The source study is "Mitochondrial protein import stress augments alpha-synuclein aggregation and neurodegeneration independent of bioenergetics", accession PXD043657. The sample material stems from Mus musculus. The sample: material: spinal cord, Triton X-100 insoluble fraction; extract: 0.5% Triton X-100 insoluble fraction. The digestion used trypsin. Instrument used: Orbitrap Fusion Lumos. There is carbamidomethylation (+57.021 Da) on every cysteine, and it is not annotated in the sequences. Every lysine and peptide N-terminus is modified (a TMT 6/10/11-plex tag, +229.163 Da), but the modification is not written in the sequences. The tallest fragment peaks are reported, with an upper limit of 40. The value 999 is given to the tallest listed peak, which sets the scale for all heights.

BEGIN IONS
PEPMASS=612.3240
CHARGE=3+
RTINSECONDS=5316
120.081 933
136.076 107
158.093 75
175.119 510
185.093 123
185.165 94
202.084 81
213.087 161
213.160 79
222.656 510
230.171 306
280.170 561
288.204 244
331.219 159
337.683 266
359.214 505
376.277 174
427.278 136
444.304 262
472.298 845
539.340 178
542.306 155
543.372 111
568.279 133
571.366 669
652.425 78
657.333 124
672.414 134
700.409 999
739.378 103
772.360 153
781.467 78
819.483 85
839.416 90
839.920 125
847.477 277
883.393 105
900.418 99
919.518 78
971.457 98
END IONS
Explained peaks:
* 175.119 = y1 +R
* 288.204 = y2 +L
* 444.304 = y3 +R
* 222.656 = y3(2+)
* 280.170 = y4(2+) +D
* 337.683 = y5(2+) +D
* 568.279 = y9(2+)
* 359.214 = b1 +E
* 472.298 = b2 +L
* 571.366 = b3 +V
* 700.409 = b4 +E
* 847.477 = b5 +F
* 158.093 = y1-17
* 427.278 = y3-17
* 542.306 = y4-17
* 657.333 = y5-17
* 772.360 = y6-17
* 900.418 = y7-17
* 971.457 = y8-17
* 331.219 = a1
* 543.372 = a3
* 672.414 = a4
* 819.483 = a5
* 185.165 = int(LV-28)
* 213.160 = int(LV)
* 120.081 = imm(F)
* 230.171 = tag ion
Putative IDs:
#1 ELVEFAQDDDRLR (99%)
Mods: only the fixed ones | Molecular formula: C76[13C]4H128N21[15N]O27 | Error: +4.2 ppm | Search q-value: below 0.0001 | Taxon: Mus musculus | Precursor neutral mass: 1833.950 Da | Residues whose order the peaks leave open: A6-D8